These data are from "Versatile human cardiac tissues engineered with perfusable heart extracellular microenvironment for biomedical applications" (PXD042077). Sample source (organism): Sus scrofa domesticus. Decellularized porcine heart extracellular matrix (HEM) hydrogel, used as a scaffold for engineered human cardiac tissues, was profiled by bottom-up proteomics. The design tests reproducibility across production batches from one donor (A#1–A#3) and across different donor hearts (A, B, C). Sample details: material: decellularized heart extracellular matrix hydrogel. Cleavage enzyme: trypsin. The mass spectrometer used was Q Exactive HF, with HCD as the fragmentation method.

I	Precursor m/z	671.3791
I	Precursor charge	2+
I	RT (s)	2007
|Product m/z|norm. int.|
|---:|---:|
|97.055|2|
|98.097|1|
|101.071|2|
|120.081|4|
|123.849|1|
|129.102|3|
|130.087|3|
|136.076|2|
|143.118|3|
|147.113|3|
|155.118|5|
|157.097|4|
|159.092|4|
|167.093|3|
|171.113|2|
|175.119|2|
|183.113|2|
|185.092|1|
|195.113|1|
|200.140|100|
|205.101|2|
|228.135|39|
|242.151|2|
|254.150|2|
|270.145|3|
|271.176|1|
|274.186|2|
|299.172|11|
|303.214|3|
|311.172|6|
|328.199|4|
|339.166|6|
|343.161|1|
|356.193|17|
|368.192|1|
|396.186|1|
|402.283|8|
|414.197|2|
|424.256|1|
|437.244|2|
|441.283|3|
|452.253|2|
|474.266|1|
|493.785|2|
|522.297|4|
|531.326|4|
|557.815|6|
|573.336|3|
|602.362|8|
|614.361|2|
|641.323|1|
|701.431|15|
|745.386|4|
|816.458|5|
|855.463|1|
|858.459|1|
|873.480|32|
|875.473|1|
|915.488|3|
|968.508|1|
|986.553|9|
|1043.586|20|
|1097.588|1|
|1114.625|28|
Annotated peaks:
* 147.113 = y1 +K
* 303.214 = y2 +R
* 402.283 = y3 +V
* 531.326 = y4 +E
* 602.362 = y5 +A
* 701.431 = y6 +V
* 816.458 = y7 +D
* 873.480 = y8 +G
* 437.244 = y8^2
* 493.785 = y9^2 +L
* 1043.586 = y10 +G
* 522.297 = y10^2
* 1114.625 = y11 +A
* 557.815 = y11^2
* 614.361 = y12^2 +L
* 228.135 = b2 +[Carbamidomethyl]-GL
* 299.172 = b3 +A
* 356.193 = b4 +G
* 641.323 = b7 +LGD
* 129.102 = y1-H2O
* 130.087 = y1-NH3
* 855.463 = y8-H2O
* 1097.588 = y11-NH3
* 200.140 = a2
* 271.176 = a3
* 328.199 = a4
* 143.118 = int GL-CO
* 171.113 = int GL
* 242.151 = int LAG
* 343.161 = int GLGD
Top candidate: [Carbamidomethyl]-GLAGLGDVAEVRK (confidence 0.75)